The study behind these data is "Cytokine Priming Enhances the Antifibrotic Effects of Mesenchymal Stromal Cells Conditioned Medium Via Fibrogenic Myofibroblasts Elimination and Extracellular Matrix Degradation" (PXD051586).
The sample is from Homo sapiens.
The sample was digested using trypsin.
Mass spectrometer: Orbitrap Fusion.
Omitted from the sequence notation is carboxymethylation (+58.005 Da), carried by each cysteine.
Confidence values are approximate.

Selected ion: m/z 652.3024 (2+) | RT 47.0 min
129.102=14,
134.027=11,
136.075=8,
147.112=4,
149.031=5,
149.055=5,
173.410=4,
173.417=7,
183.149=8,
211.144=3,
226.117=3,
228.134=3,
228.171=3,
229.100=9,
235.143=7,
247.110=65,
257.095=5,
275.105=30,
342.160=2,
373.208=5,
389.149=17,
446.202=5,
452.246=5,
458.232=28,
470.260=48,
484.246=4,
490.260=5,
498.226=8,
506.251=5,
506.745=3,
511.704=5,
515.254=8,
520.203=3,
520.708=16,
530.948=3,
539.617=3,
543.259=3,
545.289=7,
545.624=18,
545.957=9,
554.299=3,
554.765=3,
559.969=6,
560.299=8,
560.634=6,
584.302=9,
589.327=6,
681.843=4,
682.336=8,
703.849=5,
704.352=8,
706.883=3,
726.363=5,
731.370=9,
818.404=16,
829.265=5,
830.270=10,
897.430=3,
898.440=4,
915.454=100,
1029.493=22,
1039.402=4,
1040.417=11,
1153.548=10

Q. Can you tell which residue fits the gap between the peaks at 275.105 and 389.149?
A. Gap: 114.044 | Match: asparagine (N) | Residue mass: 114.043

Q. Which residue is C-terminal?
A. Lysine (K).

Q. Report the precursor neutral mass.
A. 1302.590 Da, i.e. (m/z − 1.00728) × 2.

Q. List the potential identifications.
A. CLNPSFNPPEK (prob. 99%)

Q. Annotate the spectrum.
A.
- y1, 147.112
- y3, 373.208
- y4, 470.260
- y5, 584.302
- y6, 731.370
- y7, 818.404
- y8, 915.454
- y8++, 458.232
- y9, 1029.493
- y9++, 515.254
- b2, 275.105
- b3, 389.149
- y1-H2O, 129.102
- y4-H2O, 452.246
- y9-H2O++, 506.251
- b2-H2O, 257.095
- a1, 134.027
- a2, 247.110
- internal LN, 228.134
- internal NPSF, 446.202
- internal PSFNP, 543.259